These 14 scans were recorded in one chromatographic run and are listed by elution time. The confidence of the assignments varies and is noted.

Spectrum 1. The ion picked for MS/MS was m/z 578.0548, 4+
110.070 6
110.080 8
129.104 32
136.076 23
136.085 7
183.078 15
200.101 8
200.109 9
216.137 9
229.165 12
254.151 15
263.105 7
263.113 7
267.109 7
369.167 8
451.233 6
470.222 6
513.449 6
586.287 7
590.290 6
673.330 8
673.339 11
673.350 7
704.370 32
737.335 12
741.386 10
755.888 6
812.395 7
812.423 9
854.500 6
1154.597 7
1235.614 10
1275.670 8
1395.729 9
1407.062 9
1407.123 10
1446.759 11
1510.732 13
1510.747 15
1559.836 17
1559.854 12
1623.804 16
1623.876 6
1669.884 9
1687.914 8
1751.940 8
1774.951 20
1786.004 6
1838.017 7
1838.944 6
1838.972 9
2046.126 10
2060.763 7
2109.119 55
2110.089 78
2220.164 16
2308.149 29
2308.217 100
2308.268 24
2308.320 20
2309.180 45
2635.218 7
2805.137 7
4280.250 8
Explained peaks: 263.105 y2, 737.335 y7, 369.167 y7^2, 1235.614 y12, 1510.747 y14, 755.888 y14^2, 1623.804 y15, 812.423 y15^2, 1751.940 y16, 1838.944 y17, 2110.089 y20, 200.101 b2, 586.287 y6-CH4SO, 673.330 y7-CH4SO, 673.339 y13-H2O^2, 1446.759 y14-CH4SO, 1559.836 y15-CH4SO, 1687.914 y16-CH4SO, 1774.951 y17-CH4SO, 2046.126 y20-CH4SO, 2220.164 y21-H2O, 183.078 b2-NH3, 2309.180 parent
Peptide call: AQGTLSKIFKLGGRDSRSGSPM[Oxidation] (prob. 85%)
Organism: Homo sapiens | Neutral mass: 2308.190 Da

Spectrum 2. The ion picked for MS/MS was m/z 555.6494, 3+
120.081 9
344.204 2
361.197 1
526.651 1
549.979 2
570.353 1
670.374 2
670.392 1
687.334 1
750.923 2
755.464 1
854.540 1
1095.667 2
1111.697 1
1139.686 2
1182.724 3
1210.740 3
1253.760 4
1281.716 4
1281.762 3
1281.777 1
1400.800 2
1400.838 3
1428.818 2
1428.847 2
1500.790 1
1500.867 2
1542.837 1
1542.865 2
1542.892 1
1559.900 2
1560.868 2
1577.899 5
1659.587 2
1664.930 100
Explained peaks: 361.197 b3, 344.204 b6^2, 1559.900 b14, 1500.867 y14-NH3, 750.923 y14-NH3^2, 670.374 b6-NH3, 1139.686 b10-NH3, 570.353 b10-NH3^2, 1210.740 b11-NH3, 1281.762 b12-NH3, 1428.818 b13-NH3, 1542.865 b14-NH3, 549.979 parent-NH3^3, 1664.930 parent, 120.081 imm(F)
Peptide call: FGRIGRLVTRAAFNS (prob. 60%)
Neutral mass: 1663.926 Da

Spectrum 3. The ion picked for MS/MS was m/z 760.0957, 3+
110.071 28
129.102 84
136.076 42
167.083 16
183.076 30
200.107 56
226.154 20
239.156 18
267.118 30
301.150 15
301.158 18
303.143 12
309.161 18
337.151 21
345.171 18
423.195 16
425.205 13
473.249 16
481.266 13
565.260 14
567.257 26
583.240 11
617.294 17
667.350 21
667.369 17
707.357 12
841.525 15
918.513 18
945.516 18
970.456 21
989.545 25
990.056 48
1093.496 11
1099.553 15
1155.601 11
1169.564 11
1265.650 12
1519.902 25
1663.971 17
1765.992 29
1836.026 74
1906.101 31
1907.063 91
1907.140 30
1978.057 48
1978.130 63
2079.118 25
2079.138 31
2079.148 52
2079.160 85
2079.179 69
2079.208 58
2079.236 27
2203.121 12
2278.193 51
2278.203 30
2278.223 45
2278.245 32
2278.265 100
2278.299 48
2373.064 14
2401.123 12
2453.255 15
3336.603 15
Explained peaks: 970.456 y7, 1663.971 y13, 1836.026 y15, 918.513 y15^2, 1907.063 y16, 1978.130 y17, 989.545 y17^2, 2079.148 y18, 200.107 b2, 301.150 b3, 945.516 y16-NH3^2, 183.076 b2-NH3, 425.205 b5-H2O, 2278.245 parent, 136.076 imm(Y), 990.056 y17^2 M+1
Peptide call: AQTAAATAPRIKKFAIYRWD (prob. 90%)
Organism: Homo sapiens | Neutral mass: 2277.265 Da

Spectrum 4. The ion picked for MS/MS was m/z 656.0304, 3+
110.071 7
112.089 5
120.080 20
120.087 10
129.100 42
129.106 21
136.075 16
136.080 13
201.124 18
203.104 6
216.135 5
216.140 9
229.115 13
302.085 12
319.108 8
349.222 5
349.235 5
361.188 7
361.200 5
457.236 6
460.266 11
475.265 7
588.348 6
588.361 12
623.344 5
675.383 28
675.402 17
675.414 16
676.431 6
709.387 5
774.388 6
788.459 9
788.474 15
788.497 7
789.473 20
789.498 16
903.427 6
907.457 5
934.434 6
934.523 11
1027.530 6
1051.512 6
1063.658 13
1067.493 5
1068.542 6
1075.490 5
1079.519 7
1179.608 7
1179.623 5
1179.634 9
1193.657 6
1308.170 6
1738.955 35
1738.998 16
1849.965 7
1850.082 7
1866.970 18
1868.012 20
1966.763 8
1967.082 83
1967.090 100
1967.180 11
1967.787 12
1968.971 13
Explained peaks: 361.200 y2, 460.266 y3, 588.361 y4, 675.402 y5, 788.474 y6, 1063.658 y8, 1866.970 y14, 229.115 b2, 774.388 b6, 903.427 b7, 588.348 y9-NH3^2, 1849.965 y14-NH3, 201.124 a2, 112.089 imm(R-NH3), 120.080 imm(F)
Peptide call: VENQFREFKLSKVWR (prob. 99%)
Organism: Homo sapiens | Neutral mass: 1965.069 Da

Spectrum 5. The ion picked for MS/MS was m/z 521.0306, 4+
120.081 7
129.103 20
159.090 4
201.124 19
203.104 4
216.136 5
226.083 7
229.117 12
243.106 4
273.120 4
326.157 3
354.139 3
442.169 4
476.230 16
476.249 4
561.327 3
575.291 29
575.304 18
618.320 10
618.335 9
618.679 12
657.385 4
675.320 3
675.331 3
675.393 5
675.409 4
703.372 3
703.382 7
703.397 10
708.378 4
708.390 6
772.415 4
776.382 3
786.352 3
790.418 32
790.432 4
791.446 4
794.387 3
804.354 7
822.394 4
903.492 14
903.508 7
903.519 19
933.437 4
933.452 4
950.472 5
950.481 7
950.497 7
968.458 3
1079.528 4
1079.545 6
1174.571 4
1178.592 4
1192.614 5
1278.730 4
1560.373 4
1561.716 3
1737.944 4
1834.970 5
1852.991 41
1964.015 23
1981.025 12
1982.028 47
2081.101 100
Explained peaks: 476.230 y3, 575.291 y4, 703.382 y5, 790.418 y6, 903.508 y7, 1852.991 y14, 618.335 y14^3, 1982.028 y15, 229.117 b2, 1178.592 b9, 273.120 y2-NH3, 772.415 y6-H2O, 1834.970 y14-H2O, 1964.015 y15-H2O, 201.124 a2, 2081.101 parent, 216.136 SK internal, 243.106 NQ internal, 120.081 imm(F), 159.090 imm(W), 618.679 y14^3 M+1
Peptide call: VENQFREFKLSKVWRD (prob. 90%)
Organism: Homo sapiens | Neutral mass: 2080.093 Da

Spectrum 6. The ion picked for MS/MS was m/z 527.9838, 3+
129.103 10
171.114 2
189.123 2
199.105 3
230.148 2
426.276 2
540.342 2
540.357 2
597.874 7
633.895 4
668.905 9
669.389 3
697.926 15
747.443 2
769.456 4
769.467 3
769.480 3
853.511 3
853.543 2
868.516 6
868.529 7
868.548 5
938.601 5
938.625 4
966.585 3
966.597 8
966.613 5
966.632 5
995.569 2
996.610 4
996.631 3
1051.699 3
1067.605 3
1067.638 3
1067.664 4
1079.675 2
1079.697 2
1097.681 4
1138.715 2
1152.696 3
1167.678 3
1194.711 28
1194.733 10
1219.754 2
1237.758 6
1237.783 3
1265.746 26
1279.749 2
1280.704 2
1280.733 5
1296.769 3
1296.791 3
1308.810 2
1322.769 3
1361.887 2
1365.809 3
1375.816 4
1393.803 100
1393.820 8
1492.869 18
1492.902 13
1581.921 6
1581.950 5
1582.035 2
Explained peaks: 189.123 y2, 199.105 b2, 426.276 b4, 853.511 b8, 966.613 b9, 1079.697 b10, 540.357 b10^2, 1194.711 b11, 597.874 b11^2, 1265.746 b12, 668.905 b13^2, 1393.820 b14, 1492.869 b15, 1237.758 y13-H2O, 1365.809 y14-H2O, 1375.816 b14-H2O, 171.114 a2, 938.625 a9, 1051.699 a10, 1581.950 parent
Peptide call: PTKVVRTALLDAAGVA (prob. 99%)
Organism: Homo sapiens | Neutral mass: 1580.930 Da

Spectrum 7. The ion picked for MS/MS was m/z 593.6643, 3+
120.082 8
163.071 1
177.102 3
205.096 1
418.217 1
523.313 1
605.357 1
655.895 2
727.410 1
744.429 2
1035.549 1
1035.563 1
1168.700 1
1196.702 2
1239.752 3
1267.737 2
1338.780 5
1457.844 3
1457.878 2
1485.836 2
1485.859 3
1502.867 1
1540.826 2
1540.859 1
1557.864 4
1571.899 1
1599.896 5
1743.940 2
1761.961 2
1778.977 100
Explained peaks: 163.071 y2, 1035.563 y10, 205.096 b2, 418.217 b4, 744.429 b7, 1502.867 b14, 1557.864 y15-NH3, 727.410 b7-NH3, 1196.702 b11-NH3, 1267.737 b12-NH3, 1338.780 b13-NH3, 1485.836 b14-NH3, 1599.896 b15-NH3, 177.102 a2, 1778.977 parent, 120.082 imm(F)
Peptide call: GFGRIGRLVTRAAFNSG (prob. 90%)
Organism: Homo sapiens | Neutral mass: 1777.971 Da

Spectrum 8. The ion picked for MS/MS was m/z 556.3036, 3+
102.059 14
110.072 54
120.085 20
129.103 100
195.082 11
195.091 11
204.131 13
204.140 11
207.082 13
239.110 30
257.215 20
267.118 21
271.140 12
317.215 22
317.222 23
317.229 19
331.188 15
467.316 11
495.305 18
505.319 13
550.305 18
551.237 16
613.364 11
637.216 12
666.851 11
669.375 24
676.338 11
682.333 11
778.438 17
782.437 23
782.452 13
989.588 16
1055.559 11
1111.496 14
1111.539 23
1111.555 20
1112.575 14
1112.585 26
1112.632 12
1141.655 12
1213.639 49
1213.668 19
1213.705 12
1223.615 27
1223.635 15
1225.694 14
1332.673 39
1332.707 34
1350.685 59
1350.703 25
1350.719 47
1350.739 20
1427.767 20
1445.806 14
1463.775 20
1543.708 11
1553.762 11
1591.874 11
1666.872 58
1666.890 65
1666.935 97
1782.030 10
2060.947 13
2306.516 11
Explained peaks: 204.131 y2, 317.215 y3, 239.110 b2, 682.333 b6, 1350.685 b12, 1463.775 b13, 1591.874 b14, 551.237 b5-H2O, 1332.673 b12-H2O, 666.851 b12-H2O^2, 1445.806 b13-H2O, 550.305 parent-H2O^3, 1666.890 parent, 110.072 imm(H)
Peptide call: HTGSWIGLRNLDLKG (prob. 90%)
Organism: Homo sapiens | Neutral mass: 1665.889 Da

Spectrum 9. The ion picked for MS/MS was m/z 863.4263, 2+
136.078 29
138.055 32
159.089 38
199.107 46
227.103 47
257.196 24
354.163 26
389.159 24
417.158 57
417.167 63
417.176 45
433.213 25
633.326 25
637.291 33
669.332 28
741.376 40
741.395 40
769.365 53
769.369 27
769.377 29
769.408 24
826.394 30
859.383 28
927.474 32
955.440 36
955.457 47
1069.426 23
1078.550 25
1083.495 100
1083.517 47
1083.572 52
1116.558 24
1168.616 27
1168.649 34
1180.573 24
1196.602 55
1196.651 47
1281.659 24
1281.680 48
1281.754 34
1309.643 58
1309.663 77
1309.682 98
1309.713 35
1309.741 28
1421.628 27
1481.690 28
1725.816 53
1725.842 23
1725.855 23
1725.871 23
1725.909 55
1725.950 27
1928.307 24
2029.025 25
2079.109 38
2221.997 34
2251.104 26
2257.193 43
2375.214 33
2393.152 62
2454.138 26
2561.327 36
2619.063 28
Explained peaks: 769.377 b6, 955.457 b7, 1083.517 b8, 1196.602 b9, 1309.682 b10, 741.376 a6, 927.474 a7, 1168.616 a9, 1281.680 a10, 1725.842 parent
Peptide call: FREAQHWQLLPEDG (prob. 90%)
Organism: Homo sapiens | Neutral mass: 1724.838 Da

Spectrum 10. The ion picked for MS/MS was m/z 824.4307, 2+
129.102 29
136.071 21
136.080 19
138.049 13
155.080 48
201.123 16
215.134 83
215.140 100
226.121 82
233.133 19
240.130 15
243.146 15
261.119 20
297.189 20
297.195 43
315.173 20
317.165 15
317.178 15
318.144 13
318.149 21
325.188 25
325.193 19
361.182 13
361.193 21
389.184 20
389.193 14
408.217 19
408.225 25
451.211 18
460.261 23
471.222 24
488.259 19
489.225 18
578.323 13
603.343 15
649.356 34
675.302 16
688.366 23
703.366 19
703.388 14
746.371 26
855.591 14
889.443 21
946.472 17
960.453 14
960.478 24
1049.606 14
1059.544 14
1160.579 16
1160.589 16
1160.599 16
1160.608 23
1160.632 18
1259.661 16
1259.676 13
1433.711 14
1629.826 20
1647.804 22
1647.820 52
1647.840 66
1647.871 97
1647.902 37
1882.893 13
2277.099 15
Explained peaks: 215.140 y2, 703.366 y7, 889.443 y8, 960.478 y9, 1059.544 y10, 1160.599 y11, 261.119 b2, 318.144 b3, 389.184 b4, 488.259 b5, 688.366 b7, 1259.661 b12, 1433.711 b14, 136.080 a1, 233.133 a2, 361.193 a4, 460.261 a5, 1647.840 parent, 226.121 PGA internal, 325.188 PGAV internal
Peptide call: YPGAVTVAWKADSSPV (prob. 99%)
Neutral mass: 1646.847 Da

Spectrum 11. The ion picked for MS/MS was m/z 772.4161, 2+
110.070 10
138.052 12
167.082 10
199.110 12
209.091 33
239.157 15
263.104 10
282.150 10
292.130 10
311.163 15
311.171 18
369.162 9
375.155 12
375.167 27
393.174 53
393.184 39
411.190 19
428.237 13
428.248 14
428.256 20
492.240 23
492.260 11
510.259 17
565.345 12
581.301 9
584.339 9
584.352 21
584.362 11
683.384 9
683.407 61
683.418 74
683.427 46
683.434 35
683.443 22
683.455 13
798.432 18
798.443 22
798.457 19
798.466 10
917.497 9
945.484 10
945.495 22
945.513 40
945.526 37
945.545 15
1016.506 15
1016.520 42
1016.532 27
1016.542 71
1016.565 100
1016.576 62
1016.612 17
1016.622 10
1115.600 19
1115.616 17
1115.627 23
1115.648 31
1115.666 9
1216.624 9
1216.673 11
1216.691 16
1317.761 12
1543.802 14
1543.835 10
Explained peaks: 428.248 y5, 584.352 y6, 683.418 y7, 798.443 y8, 945.513 y9, 1016.542 y10, 1115.616 y11, 1216.673 y12, 209.091 b2-H2O, 411.190 b4-H2O, 510.259 b5-H2O, 581.301 b6-H2O, 199.110 a2, 1543.802 parent, 311.171 PGGV internal
Peptide call: EPTTVAFDVRPGGVV (prob. 99%)
Organism: Homo sapiens | Neutral mass: 1542.818 Da

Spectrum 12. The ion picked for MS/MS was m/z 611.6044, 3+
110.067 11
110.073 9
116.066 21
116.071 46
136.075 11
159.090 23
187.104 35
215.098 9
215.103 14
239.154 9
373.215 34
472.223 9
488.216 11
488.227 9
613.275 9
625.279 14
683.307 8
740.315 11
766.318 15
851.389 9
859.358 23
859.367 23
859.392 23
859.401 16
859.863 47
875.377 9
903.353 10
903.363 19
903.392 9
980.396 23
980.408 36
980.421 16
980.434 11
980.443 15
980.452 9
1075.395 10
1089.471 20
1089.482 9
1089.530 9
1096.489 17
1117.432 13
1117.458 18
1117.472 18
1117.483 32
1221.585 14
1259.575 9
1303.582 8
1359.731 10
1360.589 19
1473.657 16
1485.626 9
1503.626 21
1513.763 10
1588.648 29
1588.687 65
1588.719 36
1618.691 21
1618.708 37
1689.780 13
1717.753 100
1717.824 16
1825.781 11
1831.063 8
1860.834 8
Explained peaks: 116.071 y1, 1618.691 y13, 859.392 y14^2, 215.103 b2, 851.389 b7, 980.408 b8, 1117.472 b9, 1303.582 b10, 1360.589 b11, 1473.657 b12, 1588.687 b13, 1717.753 b14, 859.367 b14^2, 187.104 a2, 1089.482 a9, 472.223 WGLD internal, 488.227 CRVE internal, 110.073 imm(H), 136.075 imm(Y), 159.090 imm(W)
Peptide call: DVYDCRVEHWGLDEP (prob. 99%)
Organism: Homo sapiens | Neutral mass: 1831.791 Da

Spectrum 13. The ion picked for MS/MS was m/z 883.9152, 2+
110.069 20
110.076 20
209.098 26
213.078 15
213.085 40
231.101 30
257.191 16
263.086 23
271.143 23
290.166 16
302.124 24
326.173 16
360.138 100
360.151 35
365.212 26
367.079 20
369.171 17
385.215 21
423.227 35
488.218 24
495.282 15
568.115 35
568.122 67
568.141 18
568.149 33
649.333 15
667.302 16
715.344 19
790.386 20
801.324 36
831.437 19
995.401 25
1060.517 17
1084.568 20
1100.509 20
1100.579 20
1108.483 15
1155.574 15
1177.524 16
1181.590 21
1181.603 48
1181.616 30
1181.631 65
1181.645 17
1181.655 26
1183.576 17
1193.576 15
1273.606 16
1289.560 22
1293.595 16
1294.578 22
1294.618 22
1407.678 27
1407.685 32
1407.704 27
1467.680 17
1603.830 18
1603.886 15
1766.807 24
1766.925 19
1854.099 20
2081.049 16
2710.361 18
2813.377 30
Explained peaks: 263.086 y2, 360.138 y3, 667.302 y6, 1100.509 b9, 1294.578 b11, 1407.678 b12, 1766.807 parent, 110.069 imm(H)
Peptide call: LSVWDYAHQHGIPDE (prob. 90%)
Organism: Homo sapiens | Neutral mass: 1765.816 Da

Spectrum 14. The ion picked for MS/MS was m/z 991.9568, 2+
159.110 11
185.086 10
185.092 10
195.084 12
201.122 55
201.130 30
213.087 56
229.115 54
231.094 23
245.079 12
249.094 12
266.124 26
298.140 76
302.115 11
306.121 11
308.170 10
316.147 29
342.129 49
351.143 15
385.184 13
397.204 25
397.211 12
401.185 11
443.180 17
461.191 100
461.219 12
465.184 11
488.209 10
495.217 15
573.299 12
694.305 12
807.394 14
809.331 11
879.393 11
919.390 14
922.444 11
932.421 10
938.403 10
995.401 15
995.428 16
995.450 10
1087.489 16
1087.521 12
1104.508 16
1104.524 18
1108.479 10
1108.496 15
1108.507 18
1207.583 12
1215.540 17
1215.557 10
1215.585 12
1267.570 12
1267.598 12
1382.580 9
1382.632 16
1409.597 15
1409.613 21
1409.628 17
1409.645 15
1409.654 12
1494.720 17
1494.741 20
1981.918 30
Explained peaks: 461.191 y4, 1104.508 y10, 1267.570 y11, 1382.580 y12, 229.115 b2, 316.147 b3, 879.393 b7, 1087.489 b9, 1215.540 b10, 1409.628 b12, 932.421 b16^2, 231.094 y2-H2O, 443.180 y4-H2O, 298.140 b3-H2O, 397.211 b4-H2O, 201.122 a2, 308.170 HGI internal, 342.129 PDE internal, 401.185 VWD internal, 465.184 WDY internal, 488.209 SVWD internal
Peptide call: DLSVWDYAHQHGIPDET (prob. 99%)
Organism: Homo sapiens | Neutral mass: 1981.899 Da

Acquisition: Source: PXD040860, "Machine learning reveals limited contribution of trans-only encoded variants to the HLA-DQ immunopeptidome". Species of origin: Homo sapiens. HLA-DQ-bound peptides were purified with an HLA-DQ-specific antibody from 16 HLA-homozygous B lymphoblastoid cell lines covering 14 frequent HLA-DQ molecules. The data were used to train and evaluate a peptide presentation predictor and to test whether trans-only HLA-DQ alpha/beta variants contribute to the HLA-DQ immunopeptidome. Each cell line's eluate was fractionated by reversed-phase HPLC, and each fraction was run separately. Sample details: run type: fraction series; strain: IHW09100; material: HLA-homozygous B lymphoblastoid cells; medium: RPMI with 15% fetal bovine serum and sodium pyruvate; extract: HLA-DQ-bound peptides (SPVL3 antibody affinity eluate); fraction: RP-HPLC fraction 22. No enzymatic digestion preceded the measurement of these peptides. The instrument was TripleTOF 5600.